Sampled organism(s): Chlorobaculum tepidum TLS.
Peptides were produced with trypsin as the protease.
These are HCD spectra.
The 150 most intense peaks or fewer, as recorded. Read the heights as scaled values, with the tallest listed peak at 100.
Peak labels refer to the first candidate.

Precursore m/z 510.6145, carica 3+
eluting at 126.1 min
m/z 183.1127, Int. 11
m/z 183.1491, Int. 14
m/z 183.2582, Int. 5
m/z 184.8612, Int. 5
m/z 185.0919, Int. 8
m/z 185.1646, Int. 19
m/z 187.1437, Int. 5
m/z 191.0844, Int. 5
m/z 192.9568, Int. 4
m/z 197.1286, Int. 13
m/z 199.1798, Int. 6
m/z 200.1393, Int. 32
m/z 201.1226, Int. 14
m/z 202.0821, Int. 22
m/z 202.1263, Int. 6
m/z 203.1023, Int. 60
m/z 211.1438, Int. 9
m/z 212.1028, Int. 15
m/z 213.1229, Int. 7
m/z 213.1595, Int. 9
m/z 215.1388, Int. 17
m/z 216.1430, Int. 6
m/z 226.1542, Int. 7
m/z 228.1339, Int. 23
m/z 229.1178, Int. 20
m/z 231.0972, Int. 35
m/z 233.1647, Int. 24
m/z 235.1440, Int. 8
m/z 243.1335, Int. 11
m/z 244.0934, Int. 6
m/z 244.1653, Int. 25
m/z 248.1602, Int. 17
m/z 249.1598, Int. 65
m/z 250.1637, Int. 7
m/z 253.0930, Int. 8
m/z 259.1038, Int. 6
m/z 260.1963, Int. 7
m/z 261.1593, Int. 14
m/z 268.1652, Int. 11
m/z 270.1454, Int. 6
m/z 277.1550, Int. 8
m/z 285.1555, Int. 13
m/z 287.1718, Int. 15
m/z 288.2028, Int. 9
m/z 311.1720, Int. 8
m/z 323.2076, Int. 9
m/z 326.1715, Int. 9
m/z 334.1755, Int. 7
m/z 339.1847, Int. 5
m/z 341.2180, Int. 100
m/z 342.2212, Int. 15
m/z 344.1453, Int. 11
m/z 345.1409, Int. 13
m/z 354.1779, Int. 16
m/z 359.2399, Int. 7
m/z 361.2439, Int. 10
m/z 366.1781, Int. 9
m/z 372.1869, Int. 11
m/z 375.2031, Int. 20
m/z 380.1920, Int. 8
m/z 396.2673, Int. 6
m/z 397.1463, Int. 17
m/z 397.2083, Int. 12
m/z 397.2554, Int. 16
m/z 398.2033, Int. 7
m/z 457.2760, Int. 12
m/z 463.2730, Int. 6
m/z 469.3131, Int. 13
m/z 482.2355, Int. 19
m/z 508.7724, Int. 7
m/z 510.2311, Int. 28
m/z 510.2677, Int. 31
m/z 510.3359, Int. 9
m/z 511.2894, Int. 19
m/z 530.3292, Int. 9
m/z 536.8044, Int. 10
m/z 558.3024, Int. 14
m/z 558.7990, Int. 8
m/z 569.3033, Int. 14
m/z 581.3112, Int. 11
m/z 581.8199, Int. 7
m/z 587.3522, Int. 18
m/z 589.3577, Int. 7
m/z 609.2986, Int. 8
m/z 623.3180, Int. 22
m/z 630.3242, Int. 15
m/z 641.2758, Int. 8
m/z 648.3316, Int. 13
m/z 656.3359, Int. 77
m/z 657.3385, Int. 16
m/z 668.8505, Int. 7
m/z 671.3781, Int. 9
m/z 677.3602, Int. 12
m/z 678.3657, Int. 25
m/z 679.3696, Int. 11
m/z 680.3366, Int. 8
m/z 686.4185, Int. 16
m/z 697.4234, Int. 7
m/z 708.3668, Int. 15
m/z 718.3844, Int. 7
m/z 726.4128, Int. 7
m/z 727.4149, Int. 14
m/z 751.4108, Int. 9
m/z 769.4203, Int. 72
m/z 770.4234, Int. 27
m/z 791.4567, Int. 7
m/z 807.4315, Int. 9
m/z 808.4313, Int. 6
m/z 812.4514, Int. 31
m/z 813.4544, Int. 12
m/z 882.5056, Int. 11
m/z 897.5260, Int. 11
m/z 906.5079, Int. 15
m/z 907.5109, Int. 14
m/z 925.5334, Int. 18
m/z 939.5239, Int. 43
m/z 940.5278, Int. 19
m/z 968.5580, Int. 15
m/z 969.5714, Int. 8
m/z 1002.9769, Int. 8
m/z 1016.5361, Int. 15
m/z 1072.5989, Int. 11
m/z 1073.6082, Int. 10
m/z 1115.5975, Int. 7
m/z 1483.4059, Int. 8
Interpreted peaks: 244.1653 is y2 +PK | 341.2180 is y3 +P | 469.3131 is y4 +K | 697.4234 is y6 +DL | 812.4514 is y7 +D | 925.5334 is y8 +L | 463.2730 is y8^2 | 1072.5989 is y9 +F | 536.8044 is y9^2 | 231.0972 is b2 +TE | 345.1409 is b3 +N | 226.1542 is y2-H2O | 323.2076 is y3-H2O | 203.1023 is a2 | 344.1453 is internal LDD | 375.2031 is internal NLF | 342.2212 is y3 iso1 | 813.4544 is y7 iso1 | 1073.6082 is y9 iso1
Peptide call: TENLFLDDLKPPK (highly likely)
Formula: C70H112N16O22
Share of listed intensity explained: 22%
Bonds covered: 9 of 12
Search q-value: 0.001
Protein's organism: Chlorobaculum tepidum
Residues whose order the peaks leave open: T1-E2, D8-L9, P12-K13
Likely co-fragmented peptide: LYSGGLGILSGDHIK/3 at m/z 510.62, with 260.1963 is y2 | 277.1550 is b2 | 397.2554 is y3 | 569.3033 is y5 | 648.3316 is b7 | 656.3359 is y6 | 769.4203 is y7 | 882.5056 is y8 | 939.5239 is y9